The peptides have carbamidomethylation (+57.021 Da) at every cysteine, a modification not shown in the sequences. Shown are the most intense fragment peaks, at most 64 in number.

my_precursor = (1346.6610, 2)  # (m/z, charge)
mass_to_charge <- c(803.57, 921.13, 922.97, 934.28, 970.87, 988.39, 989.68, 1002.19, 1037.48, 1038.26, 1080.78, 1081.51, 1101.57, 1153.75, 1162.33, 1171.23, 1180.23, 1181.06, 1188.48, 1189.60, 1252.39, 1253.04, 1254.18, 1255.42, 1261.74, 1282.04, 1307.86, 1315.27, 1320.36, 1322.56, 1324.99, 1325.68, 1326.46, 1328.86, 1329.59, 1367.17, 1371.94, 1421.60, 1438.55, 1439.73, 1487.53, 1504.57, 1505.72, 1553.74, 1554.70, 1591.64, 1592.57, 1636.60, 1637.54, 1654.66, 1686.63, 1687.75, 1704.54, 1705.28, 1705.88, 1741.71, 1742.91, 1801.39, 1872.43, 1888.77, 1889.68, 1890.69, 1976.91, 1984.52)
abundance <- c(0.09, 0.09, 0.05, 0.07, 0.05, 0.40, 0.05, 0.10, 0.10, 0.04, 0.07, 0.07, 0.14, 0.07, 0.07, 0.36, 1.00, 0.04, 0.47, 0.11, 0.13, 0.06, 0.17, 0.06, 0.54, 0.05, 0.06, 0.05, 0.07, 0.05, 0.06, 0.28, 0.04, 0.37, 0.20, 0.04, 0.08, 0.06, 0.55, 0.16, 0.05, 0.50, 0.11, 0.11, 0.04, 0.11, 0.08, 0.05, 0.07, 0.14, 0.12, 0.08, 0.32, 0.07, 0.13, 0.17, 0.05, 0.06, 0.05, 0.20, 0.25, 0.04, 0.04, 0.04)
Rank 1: GIYPTSANFSTDLHSIGQSIQDGQR [99%]
Modified residues: none
Error: +6.9 ppm
Cleavages seen: 14 of 24
Protein: Glucose-6-phosphate isomerase (pgi, A0A2T5IJ61)
Protein positions: 298-322
Protein's organism: Trichococcus patagoniensis
Assigned peaks: 988.39 y9; 1101.57 y10 +I; 1188.48 y11 +S; 1325.68 y12 +H; 1438.55 y13 +L; 1553.74 y14 +D; 1654.66 y15 +T; 1741.71 y16 +S; 1888.77 y17 +F; 1002.19 y18²⁺ +N; 1037.48 y19²⁺ +A; 1180.23 y22²⁺ +PTS; 1261.74 y23²⁺ +Y; 1504.57 b14; 1591.64 b15 +S; 1704.54 b16 +I; 1976.91 b19 +GQS; 1421.60 y13-NH3; 1636.60 y15-H2O; 934.28 b9-NH3; 1487.53 b14-NH3; 1686.63 b16-H2O; 1189.60 y11 13C; 1439.73 y13 13C; 1505.72 b14 13C; 1554.70 y14 13C; 1592.57 b15 13C; 1687.75 b16-H2O 13C; 1742.91 y16 13C

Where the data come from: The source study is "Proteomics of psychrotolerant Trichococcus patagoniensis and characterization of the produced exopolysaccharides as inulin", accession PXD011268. Organism: Trichococcus patagoniensis. The sample: strain: DSM 18806T; material: cells; treatment: growth at 30 °C; extract: French press lysate, in-gel tryptic digest; fraction: gel slice b. Digested with trypsin. Instrument: LTQ Orbitrap (fragmentation by CID). Expect fragment mass errors of up to 0.5 m/z.